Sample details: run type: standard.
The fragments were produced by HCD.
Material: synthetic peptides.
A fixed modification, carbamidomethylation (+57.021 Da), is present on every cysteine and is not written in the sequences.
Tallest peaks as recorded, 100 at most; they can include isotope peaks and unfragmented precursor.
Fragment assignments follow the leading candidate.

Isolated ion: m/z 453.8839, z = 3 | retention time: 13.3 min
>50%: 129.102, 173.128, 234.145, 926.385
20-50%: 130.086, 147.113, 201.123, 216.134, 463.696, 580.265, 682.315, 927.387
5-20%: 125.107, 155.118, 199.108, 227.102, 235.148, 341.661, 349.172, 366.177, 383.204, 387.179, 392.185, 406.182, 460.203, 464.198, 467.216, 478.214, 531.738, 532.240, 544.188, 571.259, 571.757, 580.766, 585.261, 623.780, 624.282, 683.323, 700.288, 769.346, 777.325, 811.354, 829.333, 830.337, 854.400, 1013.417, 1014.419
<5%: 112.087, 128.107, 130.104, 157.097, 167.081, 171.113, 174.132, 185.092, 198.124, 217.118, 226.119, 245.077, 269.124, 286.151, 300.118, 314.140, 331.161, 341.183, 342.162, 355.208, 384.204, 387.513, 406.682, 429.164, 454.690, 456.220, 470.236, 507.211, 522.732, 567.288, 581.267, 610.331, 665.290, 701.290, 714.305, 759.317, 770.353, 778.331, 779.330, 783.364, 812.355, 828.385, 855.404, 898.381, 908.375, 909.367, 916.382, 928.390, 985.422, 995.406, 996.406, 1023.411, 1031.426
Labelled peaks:
ion	m/z
y_2	234.145
a_2	173.128
y_1-H2O	129.102
y_1	147.113
internal PERPSD	682.315
y_10^2+	580.265
y_1-NH3	130.086
b_2	201.123
y_2-H2O	216.134
internal PER	383.204
y_10^2+ M+1	580.766
internal PE-CO	199.108
y_9^2+	531.738
internal PSDED	544.188
internal PERPSD M+1	683.323
y_7	777.325
y_2 M+1	235.148
y_10^3+	387.179
y_11^2+	623.780
y_3	349.172
y_4	478.214
internal PE	227.102
y_4-H2O	460.203
y_9^2+ M+1	532.240
y_11^2+ M+1	624.282
y_10-H2O^2+	571.259
y_10-H2O^2+ M+1	571.757
y_8^2+	467.216
y_2-NH3	217.118
internal SPER	470.236
y_10^3+ M+1	387.513
internal SP-CO	157.097
a_2 M+1	174.132
y_9-H2O^2+	522.732
internal RPSD	456.220
y_10^2+ M+2	581.267
internal SP	185.092
internal ER	286.151
internal PSDE	429.164
internal DE	245.077
internal PSD	300.118
imm(R-NH3)	112.087
internal PER M+1	384.204
y_7 M+1	778.331
y_7-H2O	759.317
y_1-H2O M+1	130.104
internal SP-H2O	167.081
internal PERPS	567.288
y_3-H2O	331.161
y_7 M+2	779.330
Interpretation: LSPERPSDEDSK, near certain, 99%
Mods: none
Formula: C55H90N16O24
Backbone bonds with an ion: 9 of 11